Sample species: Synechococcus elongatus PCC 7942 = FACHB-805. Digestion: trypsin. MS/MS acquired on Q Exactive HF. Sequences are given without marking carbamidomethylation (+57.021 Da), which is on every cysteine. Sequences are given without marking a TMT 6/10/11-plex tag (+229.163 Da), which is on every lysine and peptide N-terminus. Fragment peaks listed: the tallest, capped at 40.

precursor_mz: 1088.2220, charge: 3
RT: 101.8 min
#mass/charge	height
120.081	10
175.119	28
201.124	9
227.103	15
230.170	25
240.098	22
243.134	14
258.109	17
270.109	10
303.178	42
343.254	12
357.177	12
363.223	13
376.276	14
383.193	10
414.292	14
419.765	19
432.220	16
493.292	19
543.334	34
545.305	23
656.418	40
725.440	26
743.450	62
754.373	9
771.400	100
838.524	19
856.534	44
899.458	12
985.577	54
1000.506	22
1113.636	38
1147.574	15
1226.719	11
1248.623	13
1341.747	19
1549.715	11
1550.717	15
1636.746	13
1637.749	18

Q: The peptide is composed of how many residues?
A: A total of 27 residues.

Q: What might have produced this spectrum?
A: {"LAELSLEQLDATLSGDETFTQPELEQR": 0.99}

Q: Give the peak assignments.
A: 120.081 imm F, 175.119 y1, 201.124 LS internal, 227.103 PE internal, 230.170 intact tag, 240.098 EQ-H2O internal, 243.134 EL internal, 258.109 EQ internal, 303.178 y2, 343.254 b1, 357.177 QLD internal, 414.292 b2, 432.220 y3, 543.334 b3, 545.305 y4, 656.418 b4, 725.440 b5-H2O, 743.450 b5, 754.373 y6-NH3, 771.400 y6, 838.524 b6-H2O, 856.534 b6, 899.458 y7, 985.577 b7, 1000.506 y8, 1113.636 b8, 1147.574 y9, 1226.719 b9, 1248.623 y10, 1341.747 b10, 1549.715 y13, 1550.717 y13 13C, 1636.746 y14, 1637.749 y14 13C

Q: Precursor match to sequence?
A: Computed m/z 1088.2225, giving -0.4 ppm error.